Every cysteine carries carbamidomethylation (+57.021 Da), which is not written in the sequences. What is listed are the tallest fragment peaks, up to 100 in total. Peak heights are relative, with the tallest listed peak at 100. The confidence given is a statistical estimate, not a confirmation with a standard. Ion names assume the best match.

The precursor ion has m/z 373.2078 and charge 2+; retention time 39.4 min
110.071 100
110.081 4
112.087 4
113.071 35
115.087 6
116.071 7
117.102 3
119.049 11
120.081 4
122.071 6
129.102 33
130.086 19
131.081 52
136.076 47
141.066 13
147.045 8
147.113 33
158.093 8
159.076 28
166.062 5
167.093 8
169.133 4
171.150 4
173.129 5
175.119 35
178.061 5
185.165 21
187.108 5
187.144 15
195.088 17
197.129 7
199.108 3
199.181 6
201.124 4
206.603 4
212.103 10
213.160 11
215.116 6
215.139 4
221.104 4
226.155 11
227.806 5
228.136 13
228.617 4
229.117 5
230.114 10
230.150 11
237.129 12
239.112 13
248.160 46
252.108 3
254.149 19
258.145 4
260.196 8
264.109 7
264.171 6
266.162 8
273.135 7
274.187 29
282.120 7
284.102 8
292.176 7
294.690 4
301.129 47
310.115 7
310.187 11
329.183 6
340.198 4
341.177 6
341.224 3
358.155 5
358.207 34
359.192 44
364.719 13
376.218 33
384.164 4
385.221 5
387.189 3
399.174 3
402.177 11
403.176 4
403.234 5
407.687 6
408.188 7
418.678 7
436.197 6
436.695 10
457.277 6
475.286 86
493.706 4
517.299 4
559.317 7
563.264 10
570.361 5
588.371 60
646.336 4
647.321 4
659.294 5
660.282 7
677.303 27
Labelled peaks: 147.113 y1; 260.196 y2; 517.299 y5; 646.336 y6; 229.117 b2; 358.155 b3; 129.102 y1-18; 130.086 y1-17; 201.124 a2
Top hit: VEEAGLK (0.85); or another sequence or form (0.15)
Formula: C32H56N8O12 | Precursor mass error: -1.0 ppm | Explained intensity: 8% | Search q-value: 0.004 | Organism: Mus musculus | Observed mass: 744.401 Da | Stretches of unproven order: A4-G5

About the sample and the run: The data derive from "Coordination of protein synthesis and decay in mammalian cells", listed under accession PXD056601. Derived from Mus musculus. Peptides were produced with trypsin as the protease. MS/MS on Orbitrap Exploris 480, fragmentation by HCD.